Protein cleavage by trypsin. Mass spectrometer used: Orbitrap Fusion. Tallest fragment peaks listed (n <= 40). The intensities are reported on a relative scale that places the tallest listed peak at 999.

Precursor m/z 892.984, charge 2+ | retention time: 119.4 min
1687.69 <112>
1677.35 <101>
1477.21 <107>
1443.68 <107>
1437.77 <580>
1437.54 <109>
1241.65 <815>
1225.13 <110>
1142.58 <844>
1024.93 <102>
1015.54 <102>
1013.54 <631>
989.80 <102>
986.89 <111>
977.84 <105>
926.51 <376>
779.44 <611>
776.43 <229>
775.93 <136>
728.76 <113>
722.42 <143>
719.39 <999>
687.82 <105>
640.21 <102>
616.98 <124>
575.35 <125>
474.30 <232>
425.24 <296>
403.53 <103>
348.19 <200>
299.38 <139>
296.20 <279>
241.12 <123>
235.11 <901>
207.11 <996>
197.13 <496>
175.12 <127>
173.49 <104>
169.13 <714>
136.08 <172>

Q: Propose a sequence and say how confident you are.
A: {"AYLPVVESFGFTSVLR": "99%"}

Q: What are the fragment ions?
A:
136.08  Y immonium
169.13  int. PV-28
175.12  y1
197.13  int. PV
207.11  a2
235.11  b2
296.20  int. PVV
348.19  b3
425.24  int. PVVE
474.30  y4
575.35  y5
719.39  y13^2+
722.42  y6
775.93  y14^2+
776.43  y14^2+ M+1
779.44  y7
926.51  y8
1013.54  y9
1142.58  y10
1241.65  y11
1437.77  y13

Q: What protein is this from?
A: Elongation factor Tu, chloroplastic (CHLRE_12g516200v5, A8JHX9), residues 773 to 788.

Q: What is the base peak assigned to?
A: The peak at m/z 719.39 is assigned to y13^2+, which represents the last 13 residues (PVVESFGFTSVLR), charge 2+.

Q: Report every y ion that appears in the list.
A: y1, y4, y5, y6, y7, y8, y9, y10, y11, y13 and y14.

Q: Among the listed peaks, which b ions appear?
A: b2 and b3.